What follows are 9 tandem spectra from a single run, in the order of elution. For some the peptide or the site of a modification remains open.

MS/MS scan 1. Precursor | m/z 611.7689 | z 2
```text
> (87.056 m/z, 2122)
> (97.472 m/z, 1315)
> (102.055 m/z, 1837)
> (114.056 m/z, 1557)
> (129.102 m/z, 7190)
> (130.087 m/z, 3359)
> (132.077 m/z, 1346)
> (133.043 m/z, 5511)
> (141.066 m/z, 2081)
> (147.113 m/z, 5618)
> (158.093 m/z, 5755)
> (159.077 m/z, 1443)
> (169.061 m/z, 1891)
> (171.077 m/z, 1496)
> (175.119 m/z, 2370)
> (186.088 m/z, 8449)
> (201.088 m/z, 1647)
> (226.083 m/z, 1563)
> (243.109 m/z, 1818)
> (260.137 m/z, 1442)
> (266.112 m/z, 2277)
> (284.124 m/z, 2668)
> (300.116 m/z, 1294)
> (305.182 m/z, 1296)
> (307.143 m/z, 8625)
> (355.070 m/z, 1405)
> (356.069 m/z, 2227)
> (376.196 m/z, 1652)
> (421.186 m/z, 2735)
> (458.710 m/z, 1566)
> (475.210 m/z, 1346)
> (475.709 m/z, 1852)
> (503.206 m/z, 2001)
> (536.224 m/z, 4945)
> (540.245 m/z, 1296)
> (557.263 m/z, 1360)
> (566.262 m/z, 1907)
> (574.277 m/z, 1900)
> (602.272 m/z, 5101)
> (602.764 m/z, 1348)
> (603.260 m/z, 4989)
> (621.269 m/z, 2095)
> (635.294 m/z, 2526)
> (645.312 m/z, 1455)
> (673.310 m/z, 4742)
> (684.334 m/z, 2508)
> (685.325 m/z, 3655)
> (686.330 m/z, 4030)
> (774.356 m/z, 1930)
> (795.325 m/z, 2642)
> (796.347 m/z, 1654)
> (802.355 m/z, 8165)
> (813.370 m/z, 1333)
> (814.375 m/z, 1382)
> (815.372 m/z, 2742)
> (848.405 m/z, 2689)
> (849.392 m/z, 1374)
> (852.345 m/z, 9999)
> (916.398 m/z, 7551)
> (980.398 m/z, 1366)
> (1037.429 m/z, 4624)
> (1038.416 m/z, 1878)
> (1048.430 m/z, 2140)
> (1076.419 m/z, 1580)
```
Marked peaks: 87.06 [immonium N] | 102.06 [immonium E] | 129.10 [y1-H2O] | 130.09 [y1-NH3] | 133.04 [immonium C(cam)] | 147.11 [y1] | 307.14 [y2] | 421.19 [y3] | 475.21 [a3] | 503.21 [b3] | 574.28 [a4] | 602.27 [b4] | 602.76 [prec-H2O++] | 603.26 [prec-NH3++] | 621.27 [y5] | 645.31 [a5] | 673.31 [b5] | 774.36 [a6] | 802.36 [b6] | 849.39 [y7] | 916.40 [b7] | 1048.43 [a8] | 1076.42 [b8]
Proposed peptide: [+57.0215]-C[+57.0215]REVAENC[+57.0215]K - toss-up; alternatively C[+57.0215]RE[+57.0215]VAENC[+57.0215]K - long shot
Too few site-determining ions to place the modification firmly.
Measured neutral mass: 1221.523 Da

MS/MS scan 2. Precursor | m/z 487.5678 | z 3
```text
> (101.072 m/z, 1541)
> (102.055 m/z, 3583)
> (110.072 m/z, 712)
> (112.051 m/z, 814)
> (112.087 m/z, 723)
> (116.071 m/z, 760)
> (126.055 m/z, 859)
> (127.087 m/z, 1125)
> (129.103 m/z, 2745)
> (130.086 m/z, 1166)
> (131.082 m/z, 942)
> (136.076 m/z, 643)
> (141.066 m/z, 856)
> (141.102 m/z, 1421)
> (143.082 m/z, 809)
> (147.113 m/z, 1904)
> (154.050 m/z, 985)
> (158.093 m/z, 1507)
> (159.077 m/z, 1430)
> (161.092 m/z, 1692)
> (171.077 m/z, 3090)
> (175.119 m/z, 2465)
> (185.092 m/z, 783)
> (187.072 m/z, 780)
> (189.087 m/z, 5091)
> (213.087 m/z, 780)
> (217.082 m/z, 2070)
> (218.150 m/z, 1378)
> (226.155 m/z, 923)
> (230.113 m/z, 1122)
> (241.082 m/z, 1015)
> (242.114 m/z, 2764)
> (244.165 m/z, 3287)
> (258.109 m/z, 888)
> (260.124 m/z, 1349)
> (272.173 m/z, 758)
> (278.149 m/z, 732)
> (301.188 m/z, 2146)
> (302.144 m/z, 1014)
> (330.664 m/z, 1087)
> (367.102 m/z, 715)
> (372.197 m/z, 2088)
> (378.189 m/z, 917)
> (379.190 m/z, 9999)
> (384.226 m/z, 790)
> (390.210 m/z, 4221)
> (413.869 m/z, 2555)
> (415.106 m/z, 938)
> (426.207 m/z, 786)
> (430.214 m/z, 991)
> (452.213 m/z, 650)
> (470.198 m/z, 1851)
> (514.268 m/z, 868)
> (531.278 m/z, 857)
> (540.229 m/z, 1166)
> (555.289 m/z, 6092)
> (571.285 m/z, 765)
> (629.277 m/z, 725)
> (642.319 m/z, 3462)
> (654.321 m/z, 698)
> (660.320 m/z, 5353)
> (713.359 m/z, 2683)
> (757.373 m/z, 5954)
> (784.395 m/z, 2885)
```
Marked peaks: 102.06 [immonium E] | 129.10 [y1-H2O] | 130.09 [y1-NH3] | 147.11 [y1] | 185.09 [b3-NH3++] | 226.16 [y2-H2O] | 244.17 [y2] | 330.66 [y6++] | 384.23 [y4-H2O] | 514.27 [b5] | 531.28 [y5] | 571.29 [b6] | 654.32 [b7-H2O] | 660.32 [y6]
Proposed peptide: K[+57.0215]AEGAGTEEEGTPK - long shot; alternatively [+57.0215]-KAEGAGTEEEGTPK - long shot; alternatively KAE[+57.0215]GAGTEEEGTPK - long shot
Too few site-determining ions to place the modification firmly.
Measured neutral mass: 1459.682 Da

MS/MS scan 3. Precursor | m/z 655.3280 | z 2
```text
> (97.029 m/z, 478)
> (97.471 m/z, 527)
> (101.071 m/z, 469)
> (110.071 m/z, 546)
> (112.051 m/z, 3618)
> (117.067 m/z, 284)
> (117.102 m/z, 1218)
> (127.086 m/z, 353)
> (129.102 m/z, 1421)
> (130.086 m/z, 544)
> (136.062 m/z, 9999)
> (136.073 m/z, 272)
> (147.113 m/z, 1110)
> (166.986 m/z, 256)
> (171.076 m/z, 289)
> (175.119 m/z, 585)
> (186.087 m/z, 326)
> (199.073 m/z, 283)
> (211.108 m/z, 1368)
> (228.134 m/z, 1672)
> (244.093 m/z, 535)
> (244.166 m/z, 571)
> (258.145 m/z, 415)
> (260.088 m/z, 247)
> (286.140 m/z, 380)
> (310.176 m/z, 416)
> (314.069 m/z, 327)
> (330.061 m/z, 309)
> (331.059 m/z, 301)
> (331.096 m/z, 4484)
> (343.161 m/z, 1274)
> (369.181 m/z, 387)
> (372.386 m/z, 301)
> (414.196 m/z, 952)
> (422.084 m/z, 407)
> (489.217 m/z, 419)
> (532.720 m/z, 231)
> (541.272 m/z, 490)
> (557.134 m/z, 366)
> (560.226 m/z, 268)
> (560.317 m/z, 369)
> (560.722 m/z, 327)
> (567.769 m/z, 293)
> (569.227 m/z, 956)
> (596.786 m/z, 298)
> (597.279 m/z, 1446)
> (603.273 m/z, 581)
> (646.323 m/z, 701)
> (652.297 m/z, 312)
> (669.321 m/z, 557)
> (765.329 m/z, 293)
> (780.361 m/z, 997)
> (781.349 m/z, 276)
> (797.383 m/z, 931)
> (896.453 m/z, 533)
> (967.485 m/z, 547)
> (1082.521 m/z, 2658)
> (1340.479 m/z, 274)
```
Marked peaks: 101.07 [immonium Q] | 110.07 [immonium H] | 129.10 [y1-H2O] | 130.09 [y1-NH3] | 147.11 [y1] | 211.11 [b2-NH3] | 228.13 [b2] | 258.15 [y2-H2O] | 286.14 [int. DAV] | 343.16 [b3] | 414.20 [b4] | 541.27 [y4] | 596.79 [y10-H2O++] | 597.28 [y10-NH3++] | 646.32 [prec-H2O++] | 652.30 [y5-NH3] | 669.32 [y5] | 780.36 [y6-NH3] | 797.38 [y6] | 896.45 [y7] | 967.49 [y8] | 1082.52 [y9]
Proposed peptide: VQDAVQQHQQ[+0.9840]K - toss-up; alternatively VQDAVQQHQ[+0.9840]QK - toss-up
Too few site-determining ions to place the modification firmly.
Protein: ATPase family AAA domain-containing protein 3A (Atad3a, Q925I1); Measured neutral mass: 1308.641 Da

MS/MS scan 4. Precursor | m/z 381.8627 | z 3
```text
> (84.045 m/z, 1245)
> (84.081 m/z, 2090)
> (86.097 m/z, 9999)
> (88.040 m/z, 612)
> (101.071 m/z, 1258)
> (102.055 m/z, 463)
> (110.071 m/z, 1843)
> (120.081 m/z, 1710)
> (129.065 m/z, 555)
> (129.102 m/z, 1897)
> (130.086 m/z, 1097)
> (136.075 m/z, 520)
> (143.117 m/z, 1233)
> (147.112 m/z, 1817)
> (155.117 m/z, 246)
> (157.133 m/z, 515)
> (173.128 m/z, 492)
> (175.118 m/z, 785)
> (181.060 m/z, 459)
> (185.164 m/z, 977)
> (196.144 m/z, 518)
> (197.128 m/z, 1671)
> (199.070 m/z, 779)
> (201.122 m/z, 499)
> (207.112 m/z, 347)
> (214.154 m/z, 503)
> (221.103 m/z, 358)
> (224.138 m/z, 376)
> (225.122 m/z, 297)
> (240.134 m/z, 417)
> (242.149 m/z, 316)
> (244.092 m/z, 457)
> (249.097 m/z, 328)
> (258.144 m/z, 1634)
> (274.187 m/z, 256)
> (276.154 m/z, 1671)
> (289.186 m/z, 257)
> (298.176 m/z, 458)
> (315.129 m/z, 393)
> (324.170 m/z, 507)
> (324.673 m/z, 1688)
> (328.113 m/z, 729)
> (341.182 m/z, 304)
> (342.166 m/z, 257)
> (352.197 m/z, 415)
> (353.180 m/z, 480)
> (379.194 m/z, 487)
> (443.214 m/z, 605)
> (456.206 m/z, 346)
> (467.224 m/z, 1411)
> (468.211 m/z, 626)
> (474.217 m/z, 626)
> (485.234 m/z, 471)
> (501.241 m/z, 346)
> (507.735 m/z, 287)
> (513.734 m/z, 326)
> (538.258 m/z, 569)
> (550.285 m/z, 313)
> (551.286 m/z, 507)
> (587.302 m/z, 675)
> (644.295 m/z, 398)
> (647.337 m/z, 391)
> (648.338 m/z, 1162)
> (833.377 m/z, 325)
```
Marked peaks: 84.05 [immonium E-H2O] | 84.08 [immonium K-NH3] | 86.10 [immonium L/I] | 101.07 [a1] | 102.06 [immonium E] | 110.07 [immonium H] | 129.10 [y1-H2O] | 130.09 [y1-NH3] | 147.11 [y1] | 207.11 [y3++] | 214.15 [a2] | 224.14 [b2-H2O] | 225.12 [b2-NH3] | 242.15 [b2] | 258.14 [y2-H2O] | 276.15 [y2] | 352.20 [b3-H2O] | 353.18 [b3-NH3]
Proposed peptide: QLQSLC[+57.0215]HEK via the M+1 peak - very likely
Explained intensity: 50%; Protein: Interferon-induced very large GTPase 1 (Gvin3, Q3U0G9); Measured neutral mass: 1142.566 Da (M+1 peak)

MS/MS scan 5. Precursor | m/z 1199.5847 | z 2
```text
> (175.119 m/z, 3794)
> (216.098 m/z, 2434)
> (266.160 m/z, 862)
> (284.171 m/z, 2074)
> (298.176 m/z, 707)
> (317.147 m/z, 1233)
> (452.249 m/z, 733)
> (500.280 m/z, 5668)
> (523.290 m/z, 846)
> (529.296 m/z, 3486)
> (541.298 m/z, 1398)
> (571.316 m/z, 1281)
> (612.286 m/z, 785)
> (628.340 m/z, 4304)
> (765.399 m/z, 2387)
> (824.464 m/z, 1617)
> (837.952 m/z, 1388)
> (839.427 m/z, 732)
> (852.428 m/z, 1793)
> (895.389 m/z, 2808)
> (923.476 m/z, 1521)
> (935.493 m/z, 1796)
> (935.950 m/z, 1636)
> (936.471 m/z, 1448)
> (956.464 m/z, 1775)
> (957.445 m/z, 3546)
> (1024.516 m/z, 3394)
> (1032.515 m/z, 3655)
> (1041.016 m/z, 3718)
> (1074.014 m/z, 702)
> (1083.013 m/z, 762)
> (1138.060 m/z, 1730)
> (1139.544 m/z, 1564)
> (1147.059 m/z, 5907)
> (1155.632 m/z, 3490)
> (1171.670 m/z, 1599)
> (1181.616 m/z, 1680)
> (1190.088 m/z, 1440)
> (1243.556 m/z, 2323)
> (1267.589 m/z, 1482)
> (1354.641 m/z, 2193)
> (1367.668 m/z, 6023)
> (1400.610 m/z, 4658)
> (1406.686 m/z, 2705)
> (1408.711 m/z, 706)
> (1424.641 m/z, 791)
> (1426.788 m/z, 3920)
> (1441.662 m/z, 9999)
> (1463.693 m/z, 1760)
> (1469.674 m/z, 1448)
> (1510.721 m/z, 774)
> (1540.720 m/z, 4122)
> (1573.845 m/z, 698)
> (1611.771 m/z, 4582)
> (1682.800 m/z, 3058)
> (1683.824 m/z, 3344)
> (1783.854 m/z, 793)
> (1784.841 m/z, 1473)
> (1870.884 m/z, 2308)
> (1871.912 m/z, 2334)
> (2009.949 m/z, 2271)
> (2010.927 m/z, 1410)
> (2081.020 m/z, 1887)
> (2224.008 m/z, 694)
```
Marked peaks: 175.12 [y1] | 216.10 [b2] | 298.18 [int. PLS] | 317.15 [b3] | 500.28 [y4] | 541.30 [int. PLSTAA] | 571.32 [y5] | 628.34 [y6] | 765.40 [y7] | 839.43 [b9-H2O] | 852.43 [y8] | 923.48 [y9] | 935.95 [y19++] | 1024.52 [y10] | 1032.52 [y21-NH3++] | 1041.02 [y21++] | 1083.01 [y22-NH3++] | 1139.54 [y11] | 1147.06 [y23-NH3++] | 1190.09 [prec-H2O++] | 1267.59 [y12] | 1354.64 [y13] | 1424.64 [y14-NH3] | 1441.66 [y14] | 1540.72 [y15] | 1611.77 [y16] | 1682.80 [y17] | 1783.85 [y18] | 1870.88 [y19] | 2081.02 [y21]
Proposed peptide: SQTPLSTAAVSSQDTASHGAPLDR via the M+1 peak - near certain
Explained intensity: 54%; Protein: Regulating synaptic membrane exocytosis protein 1 (Rims1, Q99NE5); Measured neutral mass: 2397.155 Da (M+1 peak)

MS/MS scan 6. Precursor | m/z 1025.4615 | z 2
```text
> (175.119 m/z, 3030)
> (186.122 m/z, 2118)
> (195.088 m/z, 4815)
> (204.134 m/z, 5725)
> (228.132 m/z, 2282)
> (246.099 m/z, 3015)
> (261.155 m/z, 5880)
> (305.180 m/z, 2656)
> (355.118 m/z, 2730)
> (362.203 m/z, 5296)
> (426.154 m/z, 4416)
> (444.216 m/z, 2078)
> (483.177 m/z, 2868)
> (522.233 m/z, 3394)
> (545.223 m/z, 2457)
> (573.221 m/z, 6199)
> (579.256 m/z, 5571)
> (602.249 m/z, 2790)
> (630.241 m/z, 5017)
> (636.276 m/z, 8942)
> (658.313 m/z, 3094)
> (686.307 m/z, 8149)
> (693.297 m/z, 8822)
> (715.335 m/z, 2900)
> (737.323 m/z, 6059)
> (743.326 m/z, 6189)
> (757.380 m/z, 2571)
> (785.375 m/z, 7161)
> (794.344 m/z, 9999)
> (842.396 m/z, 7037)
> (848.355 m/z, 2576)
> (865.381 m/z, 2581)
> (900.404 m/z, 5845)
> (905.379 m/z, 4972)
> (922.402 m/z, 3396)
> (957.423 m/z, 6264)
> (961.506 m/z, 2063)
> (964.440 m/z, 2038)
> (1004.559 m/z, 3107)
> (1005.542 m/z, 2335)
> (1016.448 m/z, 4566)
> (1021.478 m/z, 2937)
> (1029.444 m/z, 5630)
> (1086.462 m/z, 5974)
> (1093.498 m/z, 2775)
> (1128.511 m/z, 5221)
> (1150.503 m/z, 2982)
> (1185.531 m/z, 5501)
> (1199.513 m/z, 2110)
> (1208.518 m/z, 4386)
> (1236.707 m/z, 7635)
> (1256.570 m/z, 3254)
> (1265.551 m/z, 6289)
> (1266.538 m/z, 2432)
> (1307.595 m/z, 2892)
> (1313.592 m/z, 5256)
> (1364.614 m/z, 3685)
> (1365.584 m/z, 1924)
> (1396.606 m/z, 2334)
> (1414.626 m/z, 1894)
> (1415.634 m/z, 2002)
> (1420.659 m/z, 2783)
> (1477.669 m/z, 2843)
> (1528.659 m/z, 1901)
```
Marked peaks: none made
Proposed peptide: unknown
Measured neutral mass: 2048.908 Da

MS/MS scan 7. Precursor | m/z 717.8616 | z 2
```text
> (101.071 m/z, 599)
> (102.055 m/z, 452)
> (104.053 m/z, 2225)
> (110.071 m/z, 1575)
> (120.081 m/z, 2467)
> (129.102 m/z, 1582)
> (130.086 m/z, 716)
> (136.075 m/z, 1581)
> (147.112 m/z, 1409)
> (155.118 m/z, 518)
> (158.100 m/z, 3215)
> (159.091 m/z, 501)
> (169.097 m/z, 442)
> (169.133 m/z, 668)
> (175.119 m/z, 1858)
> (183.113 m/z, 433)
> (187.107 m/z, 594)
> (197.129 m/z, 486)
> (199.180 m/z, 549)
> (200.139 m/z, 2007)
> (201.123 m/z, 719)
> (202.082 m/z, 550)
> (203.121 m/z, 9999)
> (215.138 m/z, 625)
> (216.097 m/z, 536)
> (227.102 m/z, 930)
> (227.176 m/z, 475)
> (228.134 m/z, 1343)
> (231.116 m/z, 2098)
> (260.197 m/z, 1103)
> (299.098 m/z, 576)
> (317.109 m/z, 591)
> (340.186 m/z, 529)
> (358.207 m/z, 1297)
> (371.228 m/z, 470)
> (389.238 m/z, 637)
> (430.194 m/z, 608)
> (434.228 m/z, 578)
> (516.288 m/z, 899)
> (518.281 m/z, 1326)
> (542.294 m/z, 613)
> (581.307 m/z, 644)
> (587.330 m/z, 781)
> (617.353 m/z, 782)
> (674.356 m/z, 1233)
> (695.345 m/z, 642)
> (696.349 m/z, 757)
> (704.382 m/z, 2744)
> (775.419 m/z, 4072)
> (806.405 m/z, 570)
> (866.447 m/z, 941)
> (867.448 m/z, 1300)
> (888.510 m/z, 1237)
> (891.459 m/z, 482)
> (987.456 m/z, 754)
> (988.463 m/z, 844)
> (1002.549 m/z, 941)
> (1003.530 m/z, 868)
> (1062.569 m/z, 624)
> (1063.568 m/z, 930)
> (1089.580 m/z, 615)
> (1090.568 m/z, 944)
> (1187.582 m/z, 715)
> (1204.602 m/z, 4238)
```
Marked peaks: 102.06 [immonium E] | 104.05 [immonium M] | 129.10 [y1-H2O] | 130.09 [y1-NH3] | 147.11 [y1] | 169.10 [int. SV-H2O] | 187.11 [int. SV] | 202.08 [int. NS] | 203.12 [a2] | 231.12 [b2] | 260.20 [y2] | 299.10 [int. NSN[+0.9840]-H2O] | 317.11 [int. NSN[+0.9840]] | 371.23 [y3-H2O] | 389.24 [y3] | 430.19 [int. NSN[+0.9840]L] | 518.28 [y4] | 617.35 [y5] | 704.38 [y6] | 775.42 [y7] | 888.51 [y8] | 1003.53 [y9] | 1090.57 [y10] | 1187.58 [y11-NH3] | 1204.60 [y11]
Proposed peptide: MVNSN[+0.9840]LASVEELK - toss-up; alternatively MVN[+0.9840]SNLASVEELK - toss-up
Too few site-determining ions to place the modification firmly.
Protein: Pyruvate dehydrogenase E1 component subunit alpha, somatic form, mitochondrial (Pdha1, P35486); Measured neutral mass: 1433.709 Da

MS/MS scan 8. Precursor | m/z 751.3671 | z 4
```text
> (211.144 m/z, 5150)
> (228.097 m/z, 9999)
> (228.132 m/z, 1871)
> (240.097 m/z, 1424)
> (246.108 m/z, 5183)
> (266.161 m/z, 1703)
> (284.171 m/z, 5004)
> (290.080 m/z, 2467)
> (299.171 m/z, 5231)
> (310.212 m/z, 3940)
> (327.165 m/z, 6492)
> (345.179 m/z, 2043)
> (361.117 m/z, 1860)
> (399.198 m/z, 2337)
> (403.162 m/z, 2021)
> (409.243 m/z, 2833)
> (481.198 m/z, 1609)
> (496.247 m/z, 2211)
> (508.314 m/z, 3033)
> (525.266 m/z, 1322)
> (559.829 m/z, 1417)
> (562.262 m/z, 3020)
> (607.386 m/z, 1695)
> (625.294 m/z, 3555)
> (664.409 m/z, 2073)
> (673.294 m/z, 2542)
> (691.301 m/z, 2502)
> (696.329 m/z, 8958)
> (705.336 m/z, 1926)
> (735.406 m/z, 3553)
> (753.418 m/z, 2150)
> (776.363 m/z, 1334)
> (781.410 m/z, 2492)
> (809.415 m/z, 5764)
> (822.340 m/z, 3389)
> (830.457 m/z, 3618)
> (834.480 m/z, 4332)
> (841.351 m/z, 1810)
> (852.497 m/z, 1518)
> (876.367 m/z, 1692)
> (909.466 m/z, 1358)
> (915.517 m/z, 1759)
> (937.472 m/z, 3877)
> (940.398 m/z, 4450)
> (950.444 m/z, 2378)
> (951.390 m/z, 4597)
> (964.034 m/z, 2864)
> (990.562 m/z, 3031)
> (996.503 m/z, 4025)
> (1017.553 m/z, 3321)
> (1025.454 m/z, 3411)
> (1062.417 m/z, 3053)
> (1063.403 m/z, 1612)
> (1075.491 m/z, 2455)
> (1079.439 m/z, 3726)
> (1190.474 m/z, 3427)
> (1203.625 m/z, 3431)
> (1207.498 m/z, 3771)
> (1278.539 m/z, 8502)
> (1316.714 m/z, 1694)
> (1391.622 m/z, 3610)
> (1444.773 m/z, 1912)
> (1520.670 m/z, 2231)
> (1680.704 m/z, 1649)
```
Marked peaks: 211.14 [int. PL] | 228.10 [b3-H2O] | 228.13 [int. GLG] | 246.11 [b3] | 266.16 [y2-H2O] | 284.17 [y2] | 290.08 [int. C[+57.0215]E] | 299.17 [int. GLGA] | 310.21 [int. PLV] | 327.17 [b4-H2O] | 345.18 [b4] | 361.12 [int. AC[+57.0215]E] | 399.20 [y3] | 403.16 [y6-NH3++] | 409.24 [int. PTPL] | 508.31 [int. PTPLV] | 525.27 [b6-H2O] | 562.26 [y4] | 673.29 [y5-H2O] | 691.30 [y5] | 696.33 [y11++] | 735.41 [b8-H2O] | 753.42 [b8] | 822.34 [y6] | 834.48 [b9-H2O] | 852.50 [b9] | 876.37 [y14++] | 940.40 [y16++] | 951.39 [y7] | 990.56 [b11-H2O] | 1025.45 [y18++] | 1062.42 [y8-NH3] | 1079.44 [y8] | 1190.47 [y9-NH3] | 1207.50 [y9] | 1278.54 [y10] | 1391.62 [y11] | 1520.67 [y12] | 1680.70 [y13]
Proposed peptide: SGTVPTPLVVGLGAAC[+57.0215]ELAQQEMEYDHK via the M+2 peak - near certain
Explained intensity: 70%; Protein: Cysteine desulfurase (Nfs1, Q9Z1J3); Measured neutral mass: 3001.439 Da (M+2 peak)

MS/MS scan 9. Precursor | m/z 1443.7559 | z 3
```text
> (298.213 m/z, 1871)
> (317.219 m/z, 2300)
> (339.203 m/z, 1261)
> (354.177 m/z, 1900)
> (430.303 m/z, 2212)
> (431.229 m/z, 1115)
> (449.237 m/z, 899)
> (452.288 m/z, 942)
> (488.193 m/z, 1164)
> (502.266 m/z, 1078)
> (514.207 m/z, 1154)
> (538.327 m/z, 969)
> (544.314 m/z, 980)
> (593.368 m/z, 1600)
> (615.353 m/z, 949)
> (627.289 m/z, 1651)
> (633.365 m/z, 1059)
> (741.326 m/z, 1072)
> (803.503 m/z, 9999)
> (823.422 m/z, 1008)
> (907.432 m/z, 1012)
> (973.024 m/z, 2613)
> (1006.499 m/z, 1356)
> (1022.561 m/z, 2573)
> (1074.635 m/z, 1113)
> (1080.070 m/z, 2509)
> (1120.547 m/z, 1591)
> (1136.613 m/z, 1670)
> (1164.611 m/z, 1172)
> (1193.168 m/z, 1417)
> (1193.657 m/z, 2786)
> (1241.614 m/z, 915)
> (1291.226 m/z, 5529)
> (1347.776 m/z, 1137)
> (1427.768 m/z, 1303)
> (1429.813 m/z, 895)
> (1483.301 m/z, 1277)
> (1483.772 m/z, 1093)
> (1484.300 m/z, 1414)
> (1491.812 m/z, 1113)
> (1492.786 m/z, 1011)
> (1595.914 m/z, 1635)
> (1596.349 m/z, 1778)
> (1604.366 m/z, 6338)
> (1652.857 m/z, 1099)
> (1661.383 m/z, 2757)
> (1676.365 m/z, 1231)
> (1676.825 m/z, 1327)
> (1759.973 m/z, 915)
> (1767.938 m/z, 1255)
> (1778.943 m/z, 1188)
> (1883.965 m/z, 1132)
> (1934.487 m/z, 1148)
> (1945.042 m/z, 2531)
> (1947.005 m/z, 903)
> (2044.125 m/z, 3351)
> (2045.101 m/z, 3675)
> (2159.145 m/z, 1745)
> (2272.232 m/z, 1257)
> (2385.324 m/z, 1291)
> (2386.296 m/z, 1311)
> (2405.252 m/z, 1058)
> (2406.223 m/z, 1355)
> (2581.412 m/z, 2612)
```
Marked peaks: 298.21 [b3] | 317.22 [y3] | 354.18 [int. PQQ] | 430.30 [y4] | 449.24 [int. ALYT] | 514.21 [int. PQQC[+57.0215]] | 538.33 [int. PVLLD] | 544.31 [b5-H2O] | 593.37 [y5] | 615.35 [b6-H2O] | 627.29 [int. PQQC[+57.0215]L] | 633.37 [b6] | 803.50 [y7] | 907.43 [b9] | 973.02 [y17++] | 1006.50 [b10] | 1022.56 [y18++] | 1074.64 [y9] | 1080.07 [y19++] | 1120.55 [b11] | 1136.61 [y20++] | 1193.17 [y21++] | 1291.23 [y23++] | 1347.78 [y24++] | 1427.77 [y25++] | 1483.30 [y26-NH3++] | 1491.81 [y26++] | 1604.37 [y28++] | 1652.86 [y29-NH3++] | 1661.38 [y29++] | 1767.94 [y32++] | 1945.04 [y17] | 2044.13 [y18] | 2159.15 [y19] | 2272.23 [y20] | 2385.32 [y21] | 2581.41 [y23]
Proposed peptide: LALYTAC[+57.0215]GGVNPQQC[+57.0215]LPVLLDVGTNNEELLRDPLYIGLK via the M+2 peak - near certain
Explained intensity: 69%; Protein: NADP-dependent malic enzyme, mitochondrial (Me3, Q8BMF3); Measured neutral mass: 4328.246 Da (M+2 peak)

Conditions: Species of origin: Mus musculus. Experimental condition: genotype: wild type. Digestion enzyme: trypsin. Instrument = Q Exactive Plus; fragmentation = HCD.